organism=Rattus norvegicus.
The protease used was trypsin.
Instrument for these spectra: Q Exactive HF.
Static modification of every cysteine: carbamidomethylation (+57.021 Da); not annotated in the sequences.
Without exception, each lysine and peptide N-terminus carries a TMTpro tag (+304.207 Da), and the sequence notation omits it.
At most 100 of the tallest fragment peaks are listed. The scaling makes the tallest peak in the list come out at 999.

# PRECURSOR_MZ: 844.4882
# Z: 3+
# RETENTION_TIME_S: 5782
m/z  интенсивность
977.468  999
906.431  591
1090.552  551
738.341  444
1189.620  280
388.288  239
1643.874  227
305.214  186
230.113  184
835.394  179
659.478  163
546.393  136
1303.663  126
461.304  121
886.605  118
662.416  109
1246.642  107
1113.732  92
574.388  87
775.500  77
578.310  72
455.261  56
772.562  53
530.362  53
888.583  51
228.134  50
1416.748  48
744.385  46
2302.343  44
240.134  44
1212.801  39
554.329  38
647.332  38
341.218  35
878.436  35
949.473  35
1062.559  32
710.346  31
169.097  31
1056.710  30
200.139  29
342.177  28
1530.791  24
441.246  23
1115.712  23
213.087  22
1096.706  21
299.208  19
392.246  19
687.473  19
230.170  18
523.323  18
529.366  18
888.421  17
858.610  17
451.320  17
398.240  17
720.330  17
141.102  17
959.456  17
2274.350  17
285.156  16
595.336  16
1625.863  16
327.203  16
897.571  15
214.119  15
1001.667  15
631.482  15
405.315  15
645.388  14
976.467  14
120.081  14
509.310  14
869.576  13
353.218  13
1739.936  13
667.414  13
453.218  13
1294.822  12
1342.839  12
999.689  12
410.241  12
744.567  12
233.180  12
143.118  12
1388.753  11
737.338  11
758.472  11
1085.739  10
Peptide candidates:
1. SGECPAAIVGGINLLLKPN (high, 99%)
Error: -0.4 ppm | Intensity explained: 81% | Bond coverage: 16 of 18 | Measured neutral mass: 2530.443 Da | Termini: one end was not made by the enzyme
Fragment matches: y2 +PN = 230.113; y3 +K = 662.416; y4 +L = 775.500; y5 +L = 888.583; y6 +L = 1001.667; y7 +N = 1115.712; y10 +GGI = 1342.839; b1 +S = 392.246; b3 +GE = 578.310; b4 +C = 738.341; b5 +P = 835.394; b6 +A = 906.431; b7 +A = 977.468; b8 +I = 1090.552; b9 +V = 1189.620; b10 +G = 1246.642; b11 +G = 1303.663; b12 +I = 1416.748; b13 +N = 1530.791; b14 +L = 1643.874; b17 +LLK = 2302.343; y2-NH3 = 213.087; y3-NH3 = 645.388; y4-NH3 = 758.472; b4-H2O = 720.330; b6-H2O = 888.421; b7-H2O = 959.456; b14-H2O = 1625.863; b15-NH3 = 1739.936; a4 = 710.346; a6 = 878.436; a7 = 949.473; a8 = 1062.559; a12 = 1388.753; a17 = 2274.350; int(PA-CO) = 141.102; int(PA) = 169.097; int(IN-CO) = 200.139; int(VGG) = 214.119; int(IN) = 228.134; int(PAA) = 240.134; int(GIN) = 285.156; int(IVGG) = 327.203; int(INL) = 341.218; int(GGIN) = 342.177; int(PAAI) = 353.218; int(GINL) = 398.240; int(PAAIVG) = 509.310; int(KP) = 530.362; int(LK) = 546.393; int(LLK) = 659.478; int(LLLK) = 772.562; cleaved tag = 305.214